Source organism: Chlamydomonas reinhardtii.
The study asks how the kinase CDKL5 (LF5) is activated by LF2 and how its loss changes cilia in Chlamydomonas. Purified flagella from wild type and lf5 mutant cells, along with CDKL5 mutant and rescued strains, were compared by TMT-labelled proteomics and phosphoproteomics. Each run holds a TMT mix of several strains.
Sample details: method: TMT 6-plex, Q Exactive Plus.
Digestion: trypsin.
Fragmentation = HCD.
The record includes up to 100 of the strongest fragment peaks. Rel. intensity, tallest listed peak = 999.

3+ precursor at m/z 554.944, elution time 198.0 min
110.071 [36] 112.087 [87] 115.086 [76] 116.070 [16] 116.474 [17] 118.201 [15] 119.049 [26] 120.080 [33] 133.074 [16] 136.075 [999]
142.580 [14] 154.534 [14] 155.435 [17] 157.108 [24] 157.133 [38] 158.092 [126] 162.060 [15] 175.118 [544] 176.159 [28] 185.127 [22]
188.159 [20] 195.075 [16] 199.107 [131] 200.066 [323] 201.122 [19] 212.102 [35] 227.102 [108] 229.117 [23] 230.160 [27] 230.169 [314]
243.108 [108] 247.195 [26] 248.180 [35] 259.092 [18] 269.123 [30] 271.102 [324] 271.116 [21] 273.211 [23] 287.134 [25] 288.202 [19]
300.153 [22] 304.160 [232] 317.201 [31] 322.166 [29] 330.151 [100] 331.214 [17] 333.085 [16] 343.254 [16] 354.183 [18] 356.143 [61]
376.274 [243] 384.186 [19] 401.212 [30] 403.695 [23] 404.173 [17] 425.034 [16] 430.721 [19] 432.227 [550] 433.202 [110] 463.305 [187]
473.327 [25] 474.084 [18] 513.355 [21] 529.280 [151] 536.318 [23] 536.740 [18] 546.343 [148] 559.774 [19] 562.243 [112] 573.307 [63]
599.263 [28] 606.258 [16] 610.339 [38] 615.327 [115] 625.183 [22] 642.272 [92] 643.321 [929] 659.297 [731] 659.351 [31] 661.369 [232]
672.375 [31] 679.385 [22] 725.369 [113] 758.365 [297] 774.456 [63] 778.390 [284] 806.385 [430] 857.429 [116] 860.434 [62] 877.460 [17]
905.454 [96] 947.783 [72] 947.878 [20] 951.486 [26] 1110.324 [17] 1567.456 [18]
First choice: [TMT6plex]-SDPNYVVPEEER (0.99)
Elemental formula: C69[13C]4H112N17[15N]O26; Bonds covered: 11 of 11; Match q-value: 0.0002
Peak annotations: 112.087 (imm(R-NH3)); 136.075 (imm(Y)); 157.108 (y1-H2O); 158.092 (y1-NH3); 175.118 (y1); 199.107 (PE-CO internal); 212.102 (PN internal); 227.102 (PE internal); 230.169 (tag ion); 259.092 (EE internal); 287.134 (y2-NH3); 304.160 (y2); 317.201 (b1); 330.151 (y5^2); 356.143 (PEE internal); 432.227 (b2); 433.202 (y3); 529.280 (b3); 562.243 (y4); 615.327 (a4); 642.272 (y5-NH3); 643.321 (b4); 659.297 (y5); 758.365 (y6); 778.390 (a5); 806.385 (b5); 857.429 (y7); 877.460 (a6); 905.454 (b6)